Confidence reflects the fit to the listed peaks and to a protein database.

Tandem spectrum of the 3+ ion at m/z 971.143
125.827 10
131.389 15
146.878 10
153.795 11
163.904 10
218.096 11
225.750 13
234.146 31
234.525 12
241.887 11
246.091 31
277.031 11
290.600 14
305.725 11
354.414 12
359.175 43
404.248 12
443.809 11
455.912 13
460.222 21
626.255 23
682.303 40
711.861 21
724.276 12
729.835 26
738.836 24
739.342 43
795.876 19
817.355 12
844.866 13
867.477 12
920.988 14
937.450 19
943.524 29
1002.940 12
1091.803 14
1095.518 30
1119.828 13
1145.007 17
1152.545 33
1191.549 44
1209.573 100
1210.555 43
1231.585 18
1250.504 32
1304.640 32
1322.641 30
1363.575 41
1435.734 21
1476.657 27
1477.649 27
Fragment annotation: {"y_2": 234.146, "y_4": 404.248, "y_9": 937.450, "y_11": 1095.518, "y_12": 1152.545, "y_13": 1209.573, "y_14": 1322.641, "y_15": 1435.734, "b_2": 246.091, "b_3": 359.175, "b_4": 460.222, "b_12": 1250.504, "b_13": 1363.575, "b_14": 1476.657, "y_13-H2O": 1191.549, "y_14-H2O": 1304.640, "a_2": 218.096, "b_14 13C": 1477.649}
Leading candidate: NMITGTSQADC(cam)AILIIGGGTGEFEAGISK (probable, 90%)
Chemical formula: C123H203N33O44S2
Calculated mass: 2910.4103 Da
Explained intensity: 51%
Taxon: Schizosaccharomyces pombe
Precursor neutral mass: 2910.407 Da
Order not fixed by the main ion series: N1-M2, G5-A12, G19-T20, G21-A25, G26-I27, S28-K29

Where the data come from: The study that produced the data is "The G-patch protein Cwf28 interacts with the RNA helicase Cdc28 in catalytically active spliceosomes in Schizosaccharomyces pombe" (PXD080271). The sample analysed here came from Schizosaccharomyces pombe. Conditions of this sample: strain: h- cwf28-TAP::KanMX4; genotype: Cwf28 C-terminally TAP-tagged; material: tandem affinity purification eluate from cells; treatment: bait: Cwf28-TAP; medium: YE + 5S, 32 °C; extract: tandem affinity purification, tryptic digest. Proteins were proteolysed with trypsin. For these measurements the instrument was LTQ Orbitrap Elite and fragmentation was done by HCD.